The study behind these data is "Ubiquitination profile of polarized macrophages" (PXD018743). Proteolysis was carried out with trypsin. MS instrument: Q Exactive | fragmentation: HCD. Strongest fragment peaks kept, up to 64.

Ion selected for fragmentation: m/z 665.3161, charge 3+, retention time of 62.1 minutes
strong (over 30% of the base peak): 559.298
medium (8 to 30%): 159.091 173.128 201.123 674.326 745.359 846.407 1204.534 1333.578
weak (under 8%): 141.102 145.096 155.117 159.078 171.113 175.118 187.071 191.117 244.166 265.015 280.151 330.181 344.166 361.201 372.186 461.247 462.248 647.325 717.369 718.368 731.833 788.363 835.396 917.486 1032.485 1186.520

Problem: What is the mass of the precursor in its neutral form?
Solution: From (m/z − 1.00728) × 3 we get 1992.926 Da.

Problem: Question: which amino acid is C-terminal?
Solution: R, arginine.

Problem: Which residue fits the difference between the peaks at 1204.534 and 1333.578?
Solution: The observed gap, 129.044, agrees with the residue mass of glutamate (E), 129.043.

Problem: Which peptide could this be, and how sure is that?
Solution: LSFAK[+114.0429]EGDWTADPTWR (very strong, 99%)

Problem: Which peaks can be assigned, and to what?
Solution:
  159.091 imm. W
  173.128 a2
  175.118 y1
  187.071 internal EG
  201.123 b2
  280.151 y4++
  330.181 b3-H2O
  344.166 y2-NH3
  361.201 y2
  372.186 internal K[+114.0429]E
  461.247 internal FAK[+114.0429]
  462.248 y3
  559.298 y4
  674.326 y5
  745.359 y6
  788.363 y12++
  846.407 y7
  1032.485 y8
  1186.520 y10-H2O
  1204.534 y10
  1333.578 y11

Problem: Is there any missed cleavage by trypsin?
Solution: Missed cleavages: none.

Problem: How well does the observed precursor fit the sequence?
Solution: The mass error is -3.3 ppm, as the calculated m/z is 665.3183.

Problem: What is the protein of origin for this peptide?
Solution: Interleukin-21 receptor (Il21r, Q9JHX3), residues 449 to 464.